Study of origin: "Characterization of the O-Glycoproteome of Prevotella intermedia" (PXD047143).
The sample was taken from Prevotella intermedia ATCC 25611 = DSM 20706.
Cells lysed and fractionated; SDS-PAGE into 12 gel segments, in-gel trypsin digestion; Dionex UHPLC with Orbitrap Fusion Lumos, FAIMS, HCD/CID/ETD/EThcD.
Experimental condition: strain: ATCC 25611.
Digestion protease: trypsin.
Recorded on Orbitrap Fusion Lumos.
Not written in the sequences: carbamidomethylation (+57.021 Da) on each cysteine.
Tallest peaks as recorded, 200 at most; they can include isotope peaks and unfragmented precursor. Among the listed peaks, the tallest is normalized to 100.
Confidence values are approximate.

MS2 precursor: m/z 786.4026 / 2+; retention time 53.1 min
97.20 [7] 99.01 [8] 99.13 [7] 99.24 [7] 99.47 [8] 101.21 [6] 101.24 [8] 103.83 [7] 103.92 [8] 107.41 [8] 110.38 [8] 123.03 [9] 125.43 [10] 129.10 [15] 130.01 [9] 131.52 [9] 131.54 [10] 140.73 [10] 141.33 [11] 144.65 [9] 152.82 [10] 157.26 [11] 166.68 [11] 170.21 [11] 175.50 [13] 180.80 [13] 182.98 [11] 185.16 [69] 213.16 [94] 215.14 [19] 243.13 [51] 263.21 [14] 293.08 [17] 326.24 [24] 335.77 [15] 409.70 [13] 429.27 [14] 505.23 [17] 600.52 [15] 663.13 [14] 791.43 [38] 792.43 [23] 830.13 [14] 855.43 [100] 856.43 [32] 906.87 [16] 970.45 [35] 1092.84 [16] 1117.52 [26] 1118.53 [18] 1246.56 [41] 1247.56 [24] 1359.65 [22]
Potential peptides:
1. VLIEFDPSYM(ox)LTK, probability 0.90
Modifications: oxidation on M10 | Chemical formula: C73H114N14O22S | Calculated monoisotopic mass: 1570.7953 Da | Mass error: -2.9 ppm | Share of listed intensity explained: 62% | Cleavages seen: 5 of 12 | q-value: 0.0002 | Observed mass: 1570.791 Da
Annotated peaks:
129.10: y1-H2O
185.16: a2
213.16: b2
215.14: internal LT
243.13: internal IE
326.24: b3
505.23: internal IEFD
791.43: y7-CH4SO
792.43: y7-CH4SO 13C
855.43: y7
856.43: y7 13C
970.45: y8
1117.52: y9
1118.53: y9 13C
1246.56: y10
1247.56: y10 13C
1359.65: y11